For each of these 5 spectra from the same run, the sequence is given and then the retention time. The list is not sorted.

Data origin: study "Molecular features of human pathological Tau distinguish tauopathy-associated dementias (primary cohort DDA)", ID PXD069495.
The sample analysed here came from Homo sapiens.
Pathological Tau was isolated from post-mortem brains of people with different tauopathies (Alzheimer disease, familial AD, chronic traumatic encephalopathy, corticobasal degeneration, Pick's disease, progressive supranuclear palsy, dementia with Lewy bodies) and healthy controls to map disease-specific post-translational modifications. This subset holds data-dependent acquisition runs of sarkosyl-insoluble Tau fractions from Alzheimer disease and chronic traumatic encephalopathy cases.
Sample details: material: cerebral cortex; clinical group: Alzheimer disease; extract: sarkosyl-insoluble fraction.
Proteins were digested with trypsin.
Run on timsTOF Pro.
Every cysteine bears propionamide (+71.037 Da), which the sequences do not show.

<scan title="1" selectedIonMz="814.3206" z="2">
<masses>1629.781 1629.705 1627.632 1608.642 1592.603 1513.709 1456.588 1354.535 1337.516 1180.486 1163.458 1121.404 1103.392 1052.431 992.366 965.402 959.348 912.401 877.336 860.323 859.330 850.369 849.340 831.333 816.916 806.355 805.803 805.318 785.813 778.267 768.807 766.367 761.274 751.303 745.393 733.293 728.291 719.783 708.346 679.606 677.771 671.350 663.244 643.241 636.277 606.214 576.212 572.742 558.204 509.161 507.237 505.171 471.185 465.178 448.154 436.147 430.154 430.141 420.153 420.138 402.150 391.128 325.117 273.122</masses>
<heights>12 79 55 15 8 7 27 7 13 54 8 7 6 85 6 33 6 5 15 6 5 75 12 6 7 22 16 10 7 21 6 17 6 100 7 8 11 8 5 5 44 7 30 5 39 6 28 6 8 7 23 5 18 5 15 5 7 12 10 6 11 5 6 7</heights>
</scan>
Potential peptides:
1) GDTCQSDVDECSAR (prob. 99%)
Peak labels: 391.13 -> internal-DTC | 420.15 -> a4+ | 430.14 -> b4-H2O+ | 448.15 -> b4+ | 505.17 -> internal-CQSD | 507.24 -> y4+ | 558.20 -> b5-H2O+ | 576.21 -> b5+ | 636.28 -> y5+ | 663.24 -> b6+ | 677.77 -> y11++ | 719.78 -> y12-NH3++ | 728.29 -> y12++ | 733.29 -> y6-H2O+ | 751.30 -> y6+ | 778.27 -> b7+ | 785.81 -> y13++ | 805.32 -> p-H2O++ | 805.80 -> p-NH3++ | 849.34 -> a8+ | 850.37 -> y7+ | 859.33 -> b8-H2O+ | 860.32 -> b8-NH3+ | 877.34 -> b8+ | 965.40 -> y8+ | 992.37 -> b9+ | 1052.43 -> y9+ | 1103.39 -> b10-H2O+ | 1121.40 -> b10+ | 1163.46 -> y10-NH3+ | 1180.49 -> y10+ | 1337.52 -> y11-NH3+ | 1354.54 -> y11+ | 1627.63 -> p+
RT (min): 16.4

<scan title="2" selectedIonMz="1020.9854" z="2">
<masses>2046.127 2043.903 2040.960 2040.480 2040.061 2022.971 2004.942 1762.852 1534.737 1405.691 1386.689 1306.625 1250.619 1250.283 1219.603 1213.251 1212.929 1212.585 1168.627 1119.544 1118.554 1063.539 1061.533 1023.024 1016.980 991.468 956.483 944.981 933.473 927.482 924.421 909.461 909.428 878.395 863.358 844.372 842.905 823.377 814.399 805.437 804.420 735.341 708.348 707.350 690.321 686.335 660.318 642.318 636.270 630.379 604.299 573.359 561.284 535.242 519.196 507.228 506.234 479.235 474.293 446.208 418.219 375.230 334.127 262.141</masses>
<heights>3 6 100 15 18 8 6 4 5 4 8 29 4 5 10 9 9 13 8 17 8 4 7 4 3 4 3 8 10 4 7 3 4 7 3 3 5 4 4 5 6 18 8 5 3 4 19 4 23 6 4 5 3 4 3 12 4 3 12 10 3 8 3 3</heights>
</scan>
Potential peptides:
1) MFVEEVSTGQECGVVLDK (prob. 99%)
Peak labels: 262.14 -> y2+ | 375.23 -> y3+ | 474.29 -> y4+ | 479.24 -> a4+ | 507.23 -> b4+ | 573.36 -> y5+ | 630.38 -> y6+ | 636.27 -> b5+ | 735.34 -> b6+ | 804.42 -> y7+ | 933.47 -> y8+ | 1061.53 -> y9+ | 1118.55 -> y10+ | 1219.60 -> y11+ | 1306.63 -> y12+ | 1405.69 -> y13+ | 1534.74 -> y14+ | 1762.85 -> y16+ | 2040.96 -> p+
RT (min): 65.8

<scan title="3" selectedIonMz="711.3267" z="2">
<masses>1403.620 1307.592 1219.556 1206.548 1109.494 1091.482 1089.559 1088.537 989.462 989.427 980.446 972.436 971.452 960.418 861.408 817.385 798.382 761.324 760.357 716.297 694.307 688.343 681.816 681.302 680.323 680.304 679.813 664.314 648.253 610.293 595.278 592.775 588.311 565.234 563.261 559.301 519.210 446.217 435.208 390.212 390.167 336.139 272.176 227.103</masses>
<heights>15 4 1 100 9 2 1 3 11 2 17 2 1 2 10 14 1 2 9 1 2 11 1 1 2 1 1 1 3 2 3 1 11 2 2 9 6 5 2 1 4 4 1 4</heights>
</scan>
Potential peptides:
1) NTPEYEELCPR (prob. 99%)
Peak labels: 227.10 -> internal-PE | 390.17 -> internal-PEY | 446.22 -> y3+ | 519.21 -> internal-PEYE | 559.30 -> y4+ | 648.25 -> internal-PEYEE | 688.34 -> y5+ | 817.39 -> y6+ | 980.45 -> y7+ | 1091.48 -> y8-H2O+ | 1109.49 -> y8+ | 1206.55 -> y9+ | 1307.59 -> y10+
RT (min): 40.5

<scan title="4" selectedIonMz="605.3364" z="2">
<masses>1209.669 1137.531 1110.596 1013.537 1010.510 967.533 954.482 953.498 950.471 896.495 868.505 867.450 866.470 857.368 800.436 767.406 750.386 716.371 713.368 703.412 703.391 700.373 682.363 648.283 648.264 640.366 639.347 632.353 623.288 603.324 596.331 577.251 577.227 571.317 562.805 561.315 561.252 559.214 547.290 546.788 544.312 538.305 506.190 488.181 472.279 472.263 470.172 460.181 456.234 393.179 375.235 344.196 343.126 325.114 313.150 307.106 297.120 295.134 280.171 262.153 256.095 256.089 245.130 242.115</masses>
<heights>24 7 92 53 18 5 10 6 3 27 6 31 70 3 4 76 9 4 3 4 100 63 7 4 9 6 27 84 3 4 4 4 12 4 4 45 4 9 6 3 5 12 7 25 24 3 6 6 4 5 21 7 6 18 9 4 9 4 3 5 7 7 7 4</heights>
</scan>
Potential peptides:
1) VPFVQTYSLR (prob. 99%)
Peak labels: 344.20 -> b3+ | 375.24 -> y3+ | 393.18 -> internal-QTY | 538.31 -> y4+ | 546.79 -> y9-H2O++ | 547.29 -> y9-NH3++ | 571.32 -> b5+ | 596.33 -> p-H2O++ | 639.35 -> y5+ | 750.39 -> y6-NH3+ | 767.41 -> y6+ | 866.47 -> y7+ | 1013.54 -> y8+ | 1110.60 -> y9+ | 1209.67 -> p+
RT (min): 57.9

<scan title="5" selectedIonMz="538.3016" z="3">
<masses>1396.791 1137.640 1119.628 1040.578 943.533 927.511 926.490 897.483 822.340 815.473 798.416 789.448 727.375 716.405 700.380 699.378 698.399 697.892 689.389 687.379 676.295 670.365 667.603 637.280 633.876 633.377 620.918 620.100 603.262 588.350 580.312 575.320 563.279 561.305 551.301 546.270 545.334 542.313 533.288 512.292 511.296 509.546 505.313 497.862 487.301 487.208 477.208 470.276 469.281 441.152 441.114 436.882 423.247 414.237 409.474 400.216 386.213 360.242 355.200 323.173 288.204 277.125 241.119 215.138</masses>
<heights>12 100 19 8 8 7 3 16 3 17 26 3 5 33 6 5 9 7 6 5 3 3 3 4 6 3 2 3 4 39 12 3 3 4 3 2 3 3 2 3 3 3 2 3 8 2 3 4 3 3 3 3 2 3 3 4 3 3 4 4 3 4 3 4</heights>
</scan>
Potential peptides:
1) AFEKPPQVQTQALR (prob. 99%)
Peak labels: 288.20 -> y2+ | 323.17 -> internal-PPQ | 355.20 -> internal-EKP | 414.24 -> internal-TQAL | 470.28 -> y4-NH3+ | 487.30 -> y4+ | 512.29 -> y9-NH3++ | 588.35 -> y5+ | 633.38 -> y11++ | 670.37 -> b6+ | 689.39 -> y12-NH3++ | 697.89 -> y12++ | 698.40 -> y6-H2O+ | 699.38 -> y6-NH3+ | 716.41 -> y6+ | 798.42 -> b7+ | 815.47 -> y7+ | 897.48 -> b8+ | 943.53 -> y8+ | 1040.58 -> y9+ | 1119.63 -> y10-H2O+ | 1137.64 -> y10+
RT (min): 37.0